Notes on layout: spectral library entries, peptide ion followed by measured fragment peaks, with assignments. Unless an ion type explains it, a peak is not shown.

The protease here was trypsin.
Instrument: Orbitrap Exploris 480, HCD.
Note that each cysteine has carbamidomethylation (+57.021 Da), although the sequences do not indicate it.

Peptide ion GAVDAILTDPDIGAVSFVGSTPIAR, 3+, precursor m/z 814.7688
(120.081 249) imm F
(175.119 47) y1
(187.144 38) LT-CO internal
(207.113 44) SF-CO internal
(213.087 46) DP internal
(215.139 91) LT internal
(228.134 53) b3
(235.108 56) SF internal
(300.155 40) DAI internal
(326.171 45) PDI internal
(328.114 34) DPD internal
(343.160 62) b4
(386.203 36) a5
(414.198 202) b5
(454.228 37) PDIGA internal
(456.295 206) y4
(499.288 78) a6
(509.269 35) b6-H2O
(527.281 276) b6
(553.300 67) PDIGAV internal
(557.340 80) y5
(612.372 37) a7
(640.366 150) b7
(644.373 191) y6
(683.385 33) y7-H2O
(701.394 999) y7
(741.414 85) b8
(793.930 33) y16++
(800.462 468) y8
(947.531 219) y9
(1034.562 416) y10
(1068.524 38) b11
(1133.634 89) y11
(1181.604 50) b12
(1204.670 34) y12
(1238.632 62) b13
(1261.688 133) y13
(1309.668 94) b14
(1477.759 49) b16-H2O
Chance of being right: 0.99

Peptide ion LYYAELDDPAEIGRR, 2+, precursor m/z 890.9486
(136.076 97) imm Y
(175.119 145) y1
(249.160 59) a2
(277.154 115) b2
(399.732 246) y7++
(440.216 84) b3
(457.248 114) y8++
(477.234 49) YAEL internal
(484.307 37) y4-NH3
(501.325 67) y4
(511.254 62) b4
(571.299 40) y10++
(612.304 36) a5
(624.346 72) PAEIGR internal
(640.294 121) b5
(753.380 95) b6
(781.432 63) y7-NH3
(798.458 999) y7
(868.401 87) b7
(882.445 69) parent-NH3++
(913.478 170) y8
(983.437 250) b8
(1011.484 50) y9-NH3
(1324.656 37) y12-NH3
(1606.758 38) b14
Chance of being right: 0.99

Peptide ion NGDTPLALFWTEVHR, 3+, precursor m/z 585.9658
(102.055 208) imm E
(110.071 104) imm H
(120.081 962) imm F
(144.077 174) a2
(155.045 104) b2-NH3
(157.134 151) LA-CO internal
(158.093 190) y1-NH3
(159.092 420) imm W
(172.071 479) b2
(175.119 336) y1
(183.149 336) PL-CO internal
(185.130 151) LA internal
(201.123 368) EV-CO internal
(211.144 276) PL internal
(217.082 99) DT internal
(229.119 300) EV internal
(270.073 126) b3-NH3
(282.182 473) PLA internal
(287.100 186) b3
(312.179 139) y2
(395.268 164) PLAL internal
(411.249 195) y3
(540.288 316) y4
(579.812 105) y9++
(641.336 756) y5
(684.881 350) y11++
(827.416 999) y6
(974.483 946) y7
(1087.577 437) y8
(1158.596 389) y9
(1271.694 89) y10
Chance of being right: 0.99